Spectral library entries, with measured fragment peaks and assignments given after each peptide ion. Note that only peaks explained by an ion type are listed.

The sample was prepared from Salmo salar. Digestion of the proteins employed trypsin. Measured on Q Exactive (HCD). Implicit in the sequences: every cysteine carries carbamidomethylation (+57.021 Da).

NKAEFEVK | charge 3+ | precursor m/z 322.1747
102.055(25.0)(imm(E)) 120.081(100.0)(imm(F)) 129.102(46.8)(y1-H2O) 130.086(33.7)(y1-NH3) 147.112(52.2)(y1) 179.111(3.9)(y3-H2O 2+)
226.118(5.1)(b2-NH3) 228.170(4.4)(y2-H2O) 243.145(3.6)(b2) 246.181(31.2)(y2) 249.123(5.6)(int EF-CO) 277.118(7.6)(int EF)
314.182(4.8)(b3) 357.213(40.8)(y3-H2O) 375.223(7.0)(y3) 443.225(5.0)(b4) 522.292(6.4)(y4)
Estimated confidence: confident, 99%